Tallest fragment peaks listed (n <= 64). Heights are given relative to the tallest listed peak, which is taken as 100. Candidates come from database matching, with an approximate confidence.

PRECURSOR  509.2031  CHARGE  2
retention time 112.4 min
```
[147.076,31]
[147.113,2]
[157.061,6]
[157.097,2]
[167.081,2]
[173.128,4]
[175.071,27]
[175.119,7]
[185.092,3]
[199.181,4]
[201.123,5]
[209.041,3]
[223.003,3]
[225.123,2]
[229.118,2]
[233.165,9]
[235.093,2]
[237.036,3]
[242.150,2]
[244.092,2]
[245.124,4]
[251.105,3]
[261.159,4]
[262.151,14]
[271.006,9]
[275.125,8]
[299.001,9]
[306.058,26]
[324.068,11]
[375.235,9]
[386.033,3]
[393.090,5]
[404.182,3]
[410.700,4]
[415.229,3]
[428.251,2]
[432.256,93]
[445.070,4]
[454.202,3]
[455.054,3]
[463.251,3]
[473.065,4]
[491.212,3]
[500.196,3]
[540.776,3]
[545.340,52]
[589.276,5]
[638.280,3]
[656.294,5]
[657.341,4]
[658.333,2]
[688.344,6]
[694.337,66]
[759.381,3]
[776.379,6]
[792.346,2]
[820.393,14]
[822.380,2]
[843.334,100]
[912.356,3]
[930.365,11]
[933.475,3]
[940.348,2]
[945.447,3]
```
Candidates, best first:
#1 SSC[Methylthio]C[Methylthio]LGLSR [0.99]
Molecular formula: C37H68N12O13S4
Error: +0.5 ppm
Matched intensity: 79%
Cleavages seen: 8 of 8
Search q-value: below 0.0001
Source protein: Unconventional myosin-XVIIIa (Myo18a, Q9JMH9)
Residues the ladder does not order: none
Ions assigned: {"y1": 175.12, "y2": 262.15, "y3": 375.24, "y4": 432.26, "y5": 545.34, "y6": 694.34, "y7": 843.33, "y8": 930.37, "b2": 175.07, "b3": 324.07, "b4": 473.07, "y2-NH3": 245.12, "y4-NH3": 415.23, "y8-H2O": 912.36, "b2-H2O": 157.06, "b3-H2O": 306.06, "b4-H2O": 455.05, "a2": 147.08, "a4": 445.07, "p-H2O++": 500.20, "int LS-CO": 173.13, "int LS": 201.12, "int SC[Methylthio]-CO": 209.04, "int SC[Methylthio]": 237.04, "int C[Methylthio]C[Methylthio]-CO": 271.01, "int C[Methylthio]C[Methylthio]": 299.00, "int SC[Methylthio]C[Methylthio]": 386.03}
Looks chimeric with: HHFSFPSIFIYGHTASGK [z=4] - y1 147.11, b2 275.13, y5 463.25, b5 656.29, y8 820.39, y9 933.48

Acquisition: The sample derives from Mus musculus. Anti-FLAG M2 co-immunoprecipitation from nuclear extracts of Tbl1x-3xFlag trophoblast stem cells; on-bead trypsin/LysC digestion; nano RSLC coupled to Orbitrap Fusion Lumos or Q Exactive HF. The sample: strain: TSGFP trophoblast stem cell line; material: trophoblast stem cells; genotype: Tbl1x-3xFlag overexpression; treatment: PD0325901; dose: 3 µM; extract: anti-FLAG co-immunoprecipitation of nuclear extract, on-bead digest; method: Orbitrap Fusion Lumos. The digest was prepared with trypsin. Peptides were fragmented with HCD.